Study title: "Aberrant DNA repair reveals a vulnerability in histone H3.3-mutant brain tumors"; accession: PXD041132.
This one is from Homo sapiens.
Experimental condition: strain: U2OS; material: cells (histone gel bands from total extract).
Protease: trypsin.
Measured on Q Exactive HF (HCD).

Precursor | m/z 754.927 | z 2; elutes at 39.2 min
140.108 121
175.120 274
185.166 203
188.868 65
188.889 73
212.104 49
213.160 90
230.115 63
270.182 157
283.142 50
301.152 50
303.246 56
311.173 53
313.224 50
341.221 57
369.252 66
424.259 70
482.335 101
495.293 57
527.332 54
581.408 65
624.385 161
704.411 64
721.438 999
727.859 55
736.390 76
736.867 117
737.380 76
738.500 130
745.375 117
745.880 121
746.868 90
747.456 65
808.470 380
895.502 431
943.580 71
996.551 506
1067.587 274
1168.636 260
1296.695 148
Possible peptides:
  LVGATATSSPPPK(prop)AR (90%)
Modifications: propionylation on K13 | Molecular formula: C66H113N19O21 | Matched intensity: 74% | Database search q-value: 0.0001 | Source protein: UAP56-interacting factor (FYTTD1, Q96QD9) | Protein's organism: Homo sapiens | Observed mass: 1507.839 Da | Order not fixed by the main ion series: L1-V2, P12-A14
Ion assignments: 175.120 (y1) | 185.166 (a2) | 212.104 (int. GAT-H2O) | 213.160 (b2) | 230.115 (int. GAT) | 270.182 (b3) | 301.152 (int. GATA) | 313.224 (a4) | 341.221 (b4) | 424.259 (b5-H2O) | 495.293 (b6-H2O) | 527.332 (y4) | 624.385 (y5) | 704.411 (y6-NH3) | 721.438 (y6) | 808.470 (y7) | 895.502 (y8) | 996.551 (y9) | 1067.587 (y10) | 1168.636 (y11) | 1296.695 (y13)